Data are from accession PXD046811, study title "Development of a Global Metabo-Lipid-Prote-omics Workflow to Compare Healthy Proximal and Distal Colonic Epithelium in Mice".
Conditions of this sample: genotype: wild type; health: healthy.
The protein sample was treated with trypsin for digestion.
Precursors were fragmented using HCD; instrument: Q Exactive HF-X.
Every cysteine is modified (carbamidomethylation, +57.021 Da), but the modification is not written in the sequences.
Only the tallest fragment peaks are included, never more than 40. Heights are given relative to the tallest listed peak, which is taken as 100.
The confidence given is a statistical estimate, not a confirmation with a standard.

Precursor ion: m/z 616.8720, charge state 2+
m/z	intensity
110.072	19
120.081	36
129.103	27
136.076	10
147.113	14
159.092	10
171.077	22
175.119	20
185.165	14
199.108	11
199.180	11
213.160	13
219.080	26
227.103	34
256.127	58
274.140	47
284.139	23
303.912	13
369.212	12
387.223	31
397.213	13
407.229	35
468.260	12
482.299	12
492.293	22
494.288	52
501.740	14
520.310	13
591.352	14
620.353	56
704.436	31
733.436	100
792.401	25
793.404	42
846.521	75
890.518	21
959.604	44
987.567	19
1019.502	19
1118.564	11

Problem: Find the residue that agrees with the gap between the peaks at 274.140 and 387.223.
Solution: gap=113.083; residue=leucine or isoleucine (L/I); residue mass=113.084

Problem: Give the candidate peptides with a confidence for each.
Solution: SSVLLIQAFVR [99%]

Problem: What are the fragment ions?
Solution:
  733.436 y6+
  846.521 y7+
  256.127 b3-H2O+
  620.353 y5+
  274.140 b3+
  959.604 y8+
  120.081 imm(F)
  387.223 b4+
  492.293 y4+
  175.119 y1+
  185.165 int(VL-CO)
  213.160 int(VL)
  482.299 b5-H2O+
  369.212 b4-H2O+
Further peaks fit a co-eluting peptide: DMPWLALPYK (2+, m/z 617.32): y1+ 147.113, y3+ 407.229, y4+ 520.310, y5+ 591.352, y6+ 704.436, y7+ 890.518, y8+ 987.567